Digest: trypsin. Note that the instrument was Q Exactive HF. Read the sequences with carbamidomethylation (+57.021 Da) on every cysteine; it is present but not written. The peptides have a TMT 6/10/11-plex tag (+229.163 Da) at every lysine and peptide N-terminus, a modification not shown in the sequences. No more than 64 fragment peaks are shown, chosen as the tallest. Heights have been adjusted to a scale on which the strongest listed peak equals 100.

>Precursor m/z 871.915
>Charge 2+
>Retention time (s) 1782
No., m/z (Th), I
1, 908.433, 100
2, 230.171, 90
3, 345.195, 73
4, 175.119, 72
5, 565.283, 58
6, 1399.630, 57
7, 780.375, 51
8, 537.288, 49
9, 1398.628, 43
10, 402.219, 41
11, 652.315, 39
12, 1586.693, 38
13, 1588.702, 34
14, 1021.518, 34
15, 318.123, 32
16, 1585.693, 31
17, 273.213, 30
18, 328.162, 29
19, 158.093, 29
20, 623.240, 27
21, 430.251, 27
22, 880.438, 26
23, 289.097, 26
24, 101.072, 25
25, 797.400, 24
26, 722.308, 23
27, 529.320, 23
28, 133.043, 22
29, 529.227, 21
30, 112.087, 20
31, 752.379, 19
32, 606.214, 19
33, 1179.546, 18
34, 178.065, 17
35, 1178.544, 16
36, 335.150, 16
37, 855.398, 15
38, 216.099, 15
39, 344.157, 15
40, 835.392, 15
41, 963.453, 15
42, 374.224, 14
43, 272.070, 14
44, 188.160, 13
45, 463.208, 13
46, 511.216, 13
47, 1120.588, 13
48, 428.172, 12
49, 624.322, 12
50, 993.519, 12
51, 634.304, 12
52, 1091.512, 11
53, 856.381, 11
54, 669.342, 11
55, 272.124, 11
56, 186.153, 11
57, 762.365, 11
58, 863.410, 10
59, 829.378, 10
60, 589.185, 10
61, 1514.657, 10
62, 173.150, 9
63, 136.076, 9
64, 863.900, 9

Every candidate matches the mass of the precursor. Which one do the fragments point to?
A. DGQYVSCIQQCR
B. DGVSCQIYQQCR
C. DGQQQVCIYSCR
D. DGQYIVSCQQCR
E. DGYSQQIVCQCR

E, i.e. DGYSQQIVCQCR.

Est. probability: 0.99
Explained peaks: 175.119: y1+; 335.150: y2+; 463.208: y3+; 623.240: y4+; 722.308: y5+; 835.392: y6+; 963.453: y7+; 1091.512: y8+; 1178.544: y9+; 1398.628: y11+; 345.195: b1+; 402.219: b2+; 565.283: b3+; 652.315: b4+; 780.375: b5+; 908.433: b6+; 1021.518: b7+; 1120.588: b8+; 158.093: y1-NH3+; 318.123: y2-NH3+; 606.214: y4-NH3+; 634.304: b4-H2O+; 762.365: b5-H2O+; 374.224: a2+; 537.288: a3+; 624.322: a4+; 752.379: a5+; 880.438: a6+; 993.519: a7+; 216.099: int SQ; 289.097: int CQ; 344.157: int SQQ; 101.072: imm(Q); 112.087: imm(R-NH3); 133.043: imm(C(cam)); 136.076: imm(Y); 230.171: whole tag; 1179.546: y9+ isotope; 1399.630: y11+ isotope